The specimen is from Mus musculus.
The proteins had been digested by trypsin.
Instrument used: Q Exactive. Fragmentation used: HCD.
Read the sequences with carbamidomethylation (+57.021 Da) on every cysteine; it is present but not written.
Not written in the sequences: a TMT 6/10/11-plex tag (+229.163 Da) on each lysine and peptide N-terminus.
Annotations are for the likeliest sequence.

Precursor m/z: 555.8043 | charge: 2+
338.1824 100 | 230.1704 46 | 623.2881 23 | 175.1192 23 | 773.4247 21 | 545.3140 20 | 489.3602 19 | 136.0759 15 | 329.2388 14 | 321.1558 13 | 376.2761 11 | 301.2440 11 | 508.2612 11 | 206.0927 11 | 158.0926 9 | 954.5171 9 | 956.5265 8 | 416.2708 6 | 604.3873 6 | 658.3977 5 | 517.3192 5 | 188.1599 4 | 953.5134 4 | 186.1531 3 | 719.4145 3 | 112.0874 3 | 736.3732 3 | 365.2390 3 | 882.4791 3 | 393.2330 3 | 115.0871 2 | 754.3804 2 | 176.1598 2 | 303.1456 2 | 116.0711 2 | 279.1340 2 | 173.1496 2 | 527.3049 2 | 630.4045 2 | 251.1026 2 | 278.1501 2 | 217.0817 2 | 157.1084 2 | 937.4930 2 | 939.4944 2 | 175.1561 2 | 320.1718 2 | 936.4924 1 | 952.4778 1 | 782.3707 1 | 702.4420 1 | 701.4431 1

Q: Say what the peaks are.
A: y2+ (338.1824); tag ion (230.1704); y1+ (175.1192); b5+ (773.4247); b3+ (545.3140); imm(Y) (136.0759); b1+ (329.2388); y2-NH3+ (321.1558); a1+ (301.2440); y1-NH3+ (158.0926); b2+ (416.2708); b4+ (658.3977); a3+ (517.3192); imm(R-NH3) (112.0874); b3-H2O+ (527.3049); a4+ (630.4045); int SE (217.0817); y1-H2O+ (157.1084); b6+ isotope (937.4930); y2-H2O+ (320.1718); b6+ (936.4924); y6+ (782.3707)

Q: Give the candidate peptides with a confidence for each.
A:
- VSEIDYR, probability 99%

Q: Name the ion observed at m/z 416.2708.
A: The signal at m/z 416.2708 corresponds to b2+, namely the first 2 residues (VS), charge 1+.

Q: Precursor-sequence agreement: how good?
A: The calculated value is m/z 555.8033, and the resulting error is +1.9 ppm.